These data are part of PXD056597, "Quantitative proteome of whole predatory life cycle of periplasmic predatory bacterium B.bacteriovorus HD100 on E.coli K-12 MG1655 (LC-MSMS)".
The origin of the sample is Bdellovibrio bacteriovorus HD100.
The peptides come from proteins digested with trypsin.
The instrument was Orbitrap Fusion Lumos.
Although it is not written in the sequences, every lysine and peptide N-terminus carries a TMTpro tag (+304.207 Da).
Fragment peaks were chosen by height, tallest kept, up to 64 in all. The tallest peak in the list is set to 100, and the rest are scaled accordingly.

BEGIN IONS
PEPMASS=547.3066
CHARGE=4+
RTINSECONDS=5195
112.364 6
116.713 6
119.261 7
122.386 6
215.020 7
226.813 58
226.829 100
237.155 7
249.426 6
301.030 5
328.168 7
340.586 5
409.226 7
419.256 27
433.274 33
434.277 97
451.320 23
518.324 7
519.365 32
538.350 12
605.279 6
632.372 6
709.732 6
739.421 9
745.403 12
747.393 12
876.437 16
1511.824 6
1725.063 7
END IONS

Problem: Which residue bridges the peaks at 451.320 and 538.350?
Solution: A gap of 87.030 fits serine (S), residue mass 87.032.

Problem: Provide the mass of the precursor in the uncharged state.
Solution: In daltons, 2185.197, from (m/z − 1.00728) × 4.

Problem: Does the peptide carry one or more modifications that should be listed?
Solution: Modifications to report: none.

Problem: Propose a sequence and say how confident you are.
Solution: NVNDELMTLLNSSK
ID confidence: confident, 99%

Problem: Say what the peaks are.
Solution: 419.256: b(1) | 451.320: y(1) | 518.324: b(2) | 538.350: y(2) | 632.372: b(3) | 739.421: y(4) | 747.393: b(4) | 876.437: b(5)

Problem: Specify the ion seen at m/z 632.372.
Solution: Assignment for m/z 632.372: b(3), i.e. the first 3 residues (NVN), charge 1+.